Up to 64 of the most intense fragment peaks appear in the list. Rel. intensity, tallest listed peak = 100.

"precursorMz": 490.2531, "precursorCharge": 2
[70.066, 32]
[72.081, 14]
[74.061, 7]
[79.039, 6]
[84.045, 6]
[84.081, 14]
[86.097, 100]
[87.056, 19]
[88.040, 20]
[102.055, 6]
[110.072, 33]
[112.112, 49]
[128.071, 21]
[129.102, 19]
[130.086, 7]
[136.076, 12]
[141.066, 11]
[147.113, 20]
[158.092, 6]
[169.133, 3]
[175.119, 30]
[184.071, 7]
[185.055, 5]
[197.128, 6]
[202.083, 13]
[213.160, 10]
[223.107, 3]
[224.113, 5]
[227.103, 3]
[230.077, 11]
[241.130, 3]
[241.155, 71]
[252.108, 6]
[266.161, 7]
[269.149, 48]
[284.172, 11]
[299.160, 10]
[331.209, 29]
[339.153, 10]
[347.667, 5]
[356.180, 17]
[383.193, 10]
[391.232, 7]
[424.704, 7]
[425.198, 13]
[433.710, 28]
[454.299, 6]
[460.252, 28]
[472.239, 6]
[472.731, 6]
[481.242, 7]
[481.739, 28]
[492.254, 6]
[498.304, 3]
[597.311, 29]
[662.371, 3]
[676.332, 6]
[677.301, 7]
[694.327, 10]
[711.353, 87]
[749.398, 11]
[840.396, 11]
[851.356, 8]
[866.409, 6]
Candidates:
* [Delta:H(2)C(2)]-IENHEGVR (70%)
* another sequence or form (30%)
Precursor neutral mass: 978.492 Da
Labelled peaks: 175.119 (y1+); 331.209 (y3+); 460.252 (y4+); 597.311 (y5+); 299.160 (y5++); 711.353 (y6+); 356.180 (y6++); 840.396 (y7+); 269.149 (b2+); 383.193 (b3+); 158.092 (y1-NH3+); 694.327 (y6-NH3+); 347.667 (y6-NH3++); 112.112 (a1+); 241.155 (a2+); 481.242 (precursor-H2O++); 481.739 (precursor-NH3++); 224.113 (int. NH-CO); 252.108 (int. NH); 72.081 (Imm-V); 84.045 (Imm-E-H2O); 86.097 (Imm-L/I); 87.056 (Imm-N); 102.055 (Imm-E); 110.072 (Imm-H)

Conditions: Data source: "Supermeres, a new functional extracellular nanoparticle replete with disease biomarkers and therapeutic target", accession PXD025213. Origin (species): Homo sapiens. Peptides were generated by digestion with trypsin. Instrument and fragmentation method: Q Exactive Plus, HCD.